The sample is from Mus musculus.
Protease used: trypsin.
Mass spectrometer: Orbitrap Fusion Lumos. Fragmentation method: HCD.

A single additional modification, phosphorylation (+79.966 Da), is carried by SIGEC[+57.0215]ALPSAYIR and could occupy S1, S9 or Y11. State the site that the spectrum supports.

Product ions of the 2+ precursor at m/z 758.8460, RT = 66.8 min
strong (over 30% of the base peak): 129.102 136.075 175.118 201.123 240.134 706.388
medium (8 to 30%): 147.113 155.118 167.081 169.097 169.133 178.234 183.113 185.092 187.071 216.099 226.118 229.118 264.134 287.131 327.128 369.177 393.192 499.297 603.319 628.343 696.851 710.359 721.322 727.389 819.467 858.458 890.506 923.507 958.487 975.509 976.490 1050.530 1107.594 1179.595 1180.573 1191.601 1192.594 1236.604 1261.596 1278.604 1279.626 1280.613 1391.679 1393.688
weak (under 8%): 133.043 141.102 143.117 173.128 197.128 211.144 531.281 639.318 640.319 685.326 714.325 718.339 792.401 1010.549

For y6 at 706.388, y8 at 890.506 and y9 at 1050.530, S1 gives a match and placement on S9 gives none. ion(s): y6 at 706.388, y8 at 890.506 and y9 at 1050.530 | fits: S1 | does not fit: Y11. The peptide is S[+79.9663]IGEC[+57.0215]ALPSAYIR; the site is S1.

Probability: 0.99
Annotated peaks:
175.118,y1
706.388,y6
819.467,y7
890.506,y8
1050.530,y9
1179.595,y10
1236.604,y11
183.113,b2-98
240.134,b3-98
369.177,b4-98
133.043,immonium C(cam)
136.075,immonium Y